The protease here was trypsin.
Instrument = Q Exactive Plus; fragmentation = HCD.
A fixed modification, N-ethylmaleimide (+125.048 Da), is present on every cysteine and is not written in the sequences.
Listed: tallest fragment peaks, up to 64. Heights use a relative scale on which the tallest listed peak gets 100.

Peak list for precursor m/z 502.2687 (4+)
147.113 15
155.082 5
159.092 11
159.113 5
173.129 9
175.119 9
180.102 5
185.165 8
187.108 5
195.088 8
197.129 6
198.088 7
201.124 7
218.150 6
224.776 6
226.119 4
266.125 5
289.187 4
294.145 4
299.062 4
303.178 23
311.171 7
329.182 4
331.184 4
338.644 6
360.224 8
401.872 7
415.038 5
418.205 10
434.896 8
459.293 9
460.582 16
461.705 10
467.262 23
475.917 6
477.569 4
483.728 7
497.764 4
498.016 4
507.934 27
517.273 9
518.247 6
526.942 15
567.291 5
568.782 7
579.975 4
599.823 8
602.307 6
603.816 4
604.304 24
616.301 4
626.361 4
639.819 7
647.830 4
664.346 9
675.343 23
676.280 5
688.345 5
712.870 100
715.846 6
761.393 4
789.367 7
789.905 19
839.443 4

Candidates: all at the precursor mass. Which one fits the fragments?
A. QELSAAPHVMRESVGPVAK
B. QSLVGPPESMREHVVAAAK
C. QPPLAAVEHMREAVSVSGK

B = QSLVGPPESMREHVVAAAK. b and y ion matches: 4 for A, 14 for B and 2 for C.

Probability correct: 0.99
Fragment annotation: 147.113: y1, 155.082: int(GP), 198.088: b2-18, 201.124: y2-17, 218.150: y2, 289.187: y3, 311.171: b3-18, 329.182: b3, 360.224: y4, 459.293: y5, 467.262: b5-18, 497.764: p-18^4, 498.016: p-17^4, 507.934: y14^3, 526.942: y15^3, 599.823: y11^2, 664.346: y12^2, 712.870: y13^2, 715.846: b13-18^2, 761.393: y14^2, 789.905: y15^2, 839.443: y16^2